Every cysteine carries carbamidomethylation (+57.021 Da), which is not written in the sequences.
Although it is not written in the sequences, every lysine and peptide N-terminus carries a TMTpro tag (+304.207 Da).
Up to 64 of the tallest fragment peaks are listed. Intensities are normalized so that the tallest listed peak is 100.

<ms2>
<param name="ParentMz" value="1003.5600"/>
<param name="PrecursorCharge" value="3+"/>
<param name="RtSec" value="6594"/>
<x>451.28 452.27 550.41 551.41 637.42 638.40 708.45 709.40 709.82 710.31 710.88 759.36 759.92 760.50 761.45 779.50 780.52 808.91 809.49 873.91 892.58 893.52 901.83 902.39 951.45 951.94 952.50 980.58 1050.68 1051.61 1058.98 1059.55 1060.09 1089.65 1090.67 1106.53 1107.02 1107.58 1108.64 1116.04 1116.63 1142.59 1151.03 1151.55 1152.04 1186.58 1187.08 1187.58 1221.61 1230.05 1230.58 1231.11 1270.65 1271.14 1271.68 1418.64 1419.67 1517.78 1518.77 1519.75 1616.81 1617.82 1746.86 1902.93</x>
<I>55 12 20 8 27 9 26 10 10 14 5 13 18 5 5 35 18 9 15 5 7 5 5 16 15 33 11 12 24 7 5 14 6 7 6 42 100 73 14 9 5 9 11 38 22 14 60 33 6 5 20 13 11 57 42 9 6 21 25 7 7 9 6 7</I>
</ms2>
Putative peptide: IEQATEEELAVVEGVGGTIAASVK (99%)
Monoisotopic mass: 3007.6574 Da
Precursor mass error: +0.2 ppm
Intensity explained: 64%
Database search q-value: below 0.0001
Protein match: DNA ligase (ligA, A0A291QFV7)
Position in protein: 581-604
Measured neutral mass: 3007.658 Da
Residues the ladder does not order: I1-A10, G17-T18
Peak labels: 451.28 is y1, 550.41 is y2, 637.42 is y3, 708.45 is y4, 779.50 is y5, 892.58 is y6, 1050.68 is y8, 1107.58 is y9, 1418.64 is b10, 709.82 is b10++, 1517.78 is b11, 759.36 is b11++, 1616.81 is b12, 808.91 is b12++, 873.91 is b13++, 902.39 is b14++, 951.94 is b15++, 1058.98 is b18++, 1116.04 is b19++, 1151.55 is b20++, 1187.08 is b21++, 1230.58 is b22++, 1089.65 is y9-H2O, 1106.53 is b19-H2O++, 1271.14 is b23-H2O++, 1142.59 is b20-H2O++ or b20-NH3++, 452.27 is y1 13C, 551.41 is y2 13C, 638.40 is y3 13C, 709.40 is y4 13C, 780.52 is y5 13C, 1051.61 is y8 13C, 1108.64 is y9 13C, 1419.67 is b10 13C, 1518.77 is b11 13C, 1617.82 is b12 13C

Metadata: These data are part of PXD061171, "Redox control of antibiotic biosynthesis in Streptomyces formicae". Sample species: Streptomyces formicae. Recorded for this sample: material: whole-cell biomass; medium: SFM agar; time: 5 days growth. Digestion enzyme: trypsin. Setup: Orbitrap Eclipse, CID. Fragment masses are of low resolution, good to about 0.5 m/z.